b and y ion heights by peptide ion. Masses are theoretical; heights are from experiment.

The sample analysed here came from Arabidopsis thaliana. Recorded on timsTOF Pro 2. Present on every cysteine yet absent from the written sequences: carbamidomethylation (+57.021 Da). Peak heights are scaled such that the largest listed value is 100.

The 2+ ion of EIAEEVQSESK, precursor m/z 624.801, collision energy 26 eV
Mz = 243.134 relInt = 66 ann = b2, Mz = 314.171 relInt = 100 ann = b3, Mz = 450.219 relInt = 34 ann = y4
Mz = 578.278 relInt = 44 ann = y5, Mz = 677.346 relInt = 95 ann = y6, Mz = 806.389 relInt = 72 ann = y7
Mz = 935.432 relInt = 36 ann = y8, Mz = 1006.469 relInt = 79 ann = y9

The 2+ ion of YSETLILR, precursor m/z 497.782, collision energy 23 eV
Mz = 251.103 relInt = 62 ann = b2, Mz = 401.287 relInt = 73 ann = y3, Mz = 481.193 relInt = 54 ann = b4
Mz = 514.371 relInt = 68 ann = y4, Mz = 615.419 relInt = 69 ann = y5, Mz = 744.461 relInt = 100 ann = y6
Mz = 831.493 relInt = 36 ann = y7

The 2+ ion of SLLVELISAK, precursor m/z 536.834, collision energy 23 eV
Mz = 413.276 relInt = 59 ann = b4, Mz = 418.266 relInt = 77 ann = y4, Mz = 531.350 relInt = 65 ann = y5
Mz = 542.318 relInt = 61 ann = b5, Mz = 660.393 relInt = 46 ann = y6, Mz = 759.461 relInt = 51 ann = y7
Mz = 855.519 relInt = 57 ann = b8, Mz = 872.545 relInt = 100 ann = y8